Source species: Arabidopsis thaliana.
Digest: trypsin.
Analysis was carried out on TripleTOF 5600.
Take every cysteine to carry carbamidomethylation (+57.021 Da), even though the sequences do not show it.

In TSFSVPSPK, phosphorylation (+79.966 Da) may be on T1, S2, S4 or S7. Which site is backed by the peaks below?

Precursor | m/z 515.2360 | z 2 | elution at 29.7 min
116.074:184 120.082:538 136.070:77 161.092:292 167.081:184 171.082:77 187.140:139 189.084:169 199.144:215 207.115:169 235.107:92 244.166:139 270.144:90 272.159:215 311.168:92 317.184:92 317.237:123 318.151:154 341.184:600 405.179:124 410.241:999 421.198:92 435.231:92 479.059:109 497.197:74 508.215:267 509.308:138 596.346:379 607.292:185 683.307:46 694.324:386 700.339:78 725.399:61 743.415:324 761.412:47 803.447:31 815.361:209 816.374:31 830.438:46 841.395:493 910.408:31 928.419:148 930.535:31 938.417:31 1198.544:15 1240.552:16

Evidence: y4 at 508.215 and y5 at 607.292. Fits S7. Does not fit S4. Placement on S7 fits y4 at 508.215, y6 at 694.324 and y7 at 841.395; placement on S2 does not. The site that agrees with y4 at 508.215, y6 at 694.324 and y7 at 841.395 is S7 and not T1. Site: S7. Peptide: TSFSVPS[Phospho]PK.

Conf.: very strong
Peak labels: y2 at 244.166 | y4 at 508.215 | y5 at 607.292 | y6 at 694.324 | y7 at 841.395 | y7^2+ at 421.198 | y8 at 928.419 | b2 at 189.084 | y4-H3PO4 at 410.241 | y5-H3PO4 at 509.308 | y6-H3PO4 at 596.346 | y7-H3PO4 at 743.415 | y8-H3PO4 at 830.438 | y8-H2O at 910.408 | b3-H2O at 318.151 | b4-H2O at 405.179 | a2 at 161.092 | SF-CO internal at 207.115 | SF internal at 235.107 | F immonium at 120.082